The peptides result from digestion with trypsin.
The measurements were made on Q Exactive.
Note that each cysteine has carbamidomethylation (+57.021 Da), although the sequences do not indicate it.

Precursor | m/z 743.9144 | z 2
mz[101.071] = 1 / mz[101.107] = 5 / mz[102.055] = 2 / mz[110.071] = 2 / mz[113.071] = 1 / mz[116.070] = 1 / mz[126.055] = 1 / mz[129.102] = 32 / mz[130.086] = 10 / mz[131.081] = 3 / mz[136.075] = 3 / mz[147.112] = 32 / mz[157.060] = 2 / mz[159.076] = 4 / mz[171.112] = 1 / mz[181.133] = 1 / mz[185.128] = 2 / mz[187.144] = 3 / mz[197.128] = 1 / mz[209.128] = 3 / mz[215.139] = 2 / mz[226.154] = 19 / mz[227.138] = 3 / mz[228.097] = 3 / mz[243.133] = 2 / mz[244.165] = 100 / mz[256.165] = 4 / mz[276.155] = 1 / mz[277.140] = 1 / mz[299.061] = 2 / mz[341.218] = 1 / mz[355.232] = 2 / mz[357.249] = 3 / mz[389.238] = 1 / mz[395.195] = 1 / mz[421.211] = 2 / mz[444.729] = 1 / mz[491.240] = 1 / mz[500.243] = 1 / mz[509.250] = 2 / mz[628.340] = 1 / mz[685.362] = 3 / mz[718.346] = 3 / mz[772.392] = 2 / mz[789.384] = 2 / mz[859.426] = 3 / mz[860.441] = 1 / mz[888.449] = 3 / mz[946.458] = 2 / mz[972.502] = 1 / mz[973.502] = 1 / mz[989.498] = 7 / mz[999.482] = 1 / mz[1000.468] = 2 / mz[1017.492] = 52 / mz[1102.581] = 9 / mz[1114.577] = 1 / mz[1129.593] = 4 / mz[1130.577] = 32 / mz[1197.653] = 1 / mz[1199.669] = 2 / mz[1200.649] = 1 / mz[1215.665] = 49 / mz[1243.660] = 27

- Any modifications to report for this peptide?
  No modification to report.

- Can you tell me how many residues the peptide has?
  Length: 15 residues.

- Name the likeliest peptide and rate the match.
  ASSSGATRAVEIIPK [99%]

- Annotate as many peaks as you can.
  101.107: Imm-K
102.055: Imm-E
129.102: y1-H2O
130.086: y1-NH3
131.081: a2
147.112: y1
159.076: b2
171.112: AV internal
215.139: EI-CO internal
226.154: y2-H2O
227.138: y2-NH3
228.097: b3-H2O
243.133: EI internal
244.165: y2
357.249: y3
395.195: b9^2+
444.729: b10^2+
500.243: b11-H2O^2+
509.250: b11^2+
718.346: b8
789.384: b9
888.449: b10
989.498: a11
999.482: b11-H2O
1000.468: b11-NH3
1017.492: b11
1102.581: a12
1130.577: b12
1215.665: a13
1243.660: b13